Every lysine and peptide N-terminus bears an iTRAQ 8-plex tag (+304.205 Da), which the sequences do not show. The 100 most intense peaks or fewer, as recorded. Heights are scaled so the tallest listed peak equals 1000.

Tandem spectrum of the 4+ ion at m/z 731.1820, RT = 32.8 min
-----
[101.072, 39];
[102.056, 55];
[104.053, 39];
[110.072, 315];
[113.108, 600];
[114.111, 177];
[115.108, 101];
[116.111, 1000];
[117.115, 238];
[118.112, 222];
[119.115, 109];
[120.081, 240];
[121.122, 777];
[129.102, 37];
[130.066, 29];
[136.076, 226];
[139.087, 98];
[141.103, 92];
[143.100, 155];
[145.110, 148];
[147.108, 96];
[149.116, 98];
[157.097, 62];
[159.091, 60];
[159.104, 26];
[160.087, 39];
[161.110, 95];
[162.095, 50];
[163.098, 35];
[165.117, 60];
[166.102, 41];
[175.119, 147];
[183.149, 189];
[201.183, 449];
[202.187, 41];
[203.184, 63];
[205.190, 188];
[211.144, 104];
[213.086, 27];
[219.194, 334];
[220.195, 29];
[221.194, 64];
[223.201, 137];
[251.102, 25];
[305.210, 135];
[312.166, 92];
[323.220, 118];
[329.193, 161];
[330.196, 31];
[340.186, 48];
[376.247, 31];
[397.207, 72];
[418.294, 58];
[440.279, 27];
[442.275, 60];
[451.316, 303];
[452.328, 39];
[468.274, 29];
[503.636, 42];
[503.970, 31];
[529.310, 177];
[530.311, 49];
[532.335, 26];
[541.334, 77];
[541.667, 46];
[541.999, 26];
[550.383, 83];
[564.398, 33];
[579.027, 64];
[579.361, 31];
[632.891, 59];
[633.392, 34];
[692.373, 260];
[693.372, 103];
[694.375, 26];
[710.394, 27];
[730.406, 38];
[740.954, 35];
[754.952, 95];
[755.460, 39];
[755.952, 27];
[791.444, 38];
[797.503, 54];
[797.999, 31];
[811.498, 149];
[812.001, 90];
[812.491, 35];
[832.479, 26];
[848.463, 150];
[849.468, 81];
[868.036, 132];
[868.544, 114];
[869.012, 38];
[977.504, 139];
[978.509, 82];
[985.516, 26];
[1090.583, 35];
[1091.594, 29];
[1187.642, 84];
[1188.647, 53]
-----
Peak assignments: 175.119 -> y1, 329.193 -> y3, 442.275 -> y4, 529.310 -> y5, 692.373 -> y6, 791.444 -> y7, 848.463 -> y8, 977.504 -> y9, 1090.583 -> y10, 1187.642 -> y11, 832.479 -> b4, 632.891 -> b5 2+, 754.952 -> b7 2+, 503.636 -> b7 3+, 811.498 -> b8 2+, 541.334 -> b8 3+, 868.036 -> b9 2+, 579.027 -> b9 3+, 312.166 -> y3-NH3, 340.186 -> int(PIE), 397.207 -> int(PIEG), 102.056 -> immonium E, 136.076 -> immonium Y, 305.210 -> whole tag, 113.108 -> reporter ion, 114.111 -> reporter ion, 115.108 -> reporter ion, 116.111 -> reporter ion, 117.115 -> reporter ion, 118.112 -> reporter ion, 119.115 -> reporter ion, 121.122 -> reporter ion, 330.196 -> y3 13C, 503.970 -> b7 3+ 13C, 530.311 -> y5 13C, 541.667 -> b8 3+ 13C, 541.999 -> b8 3+ 13C2, 579.361 -> b9 3+ 13C, 633.392 -> b5 2+ 13C, 693.372 -> y6 13C, 694.375 -> y6 13C2, 755.460 -> b7 2+ 13C, 812.001 -> b8 2+ 13C, 849.468 -> y8 13C, 868.544 -> b9 2+ 13C, 978.509 -> y9 13C, 1091.594 -> y10 13C, 1188.647 -> y11 13C
Top candidate: RELEKPFLLPIEGVYSIPGR
Assignment confidence: 0.99
Modifications: only the fixed ones; Molecular formula: C122[13C]14H221N33[15N]2O35; Backbone bonds with an ion: 14 of 19; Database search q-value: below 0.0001; Organism: Acanthochromis polyacanthus

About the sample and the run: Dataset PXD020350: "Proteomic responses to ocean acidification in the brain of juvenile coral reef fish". Sample from Acanthochromis polyacanthus. Recorded for this sample: material: whole brain; time: juvenile, 5 weeks old; extract: protein, tryptic peptides, SCX fractionated; mixed channels: control and elevated CO2 (short-term, long-term, inter-generational) for sensitive and tolerant parental phenotypes. The proteins had been digested by trypsin. Instrument: Q Exactive HF.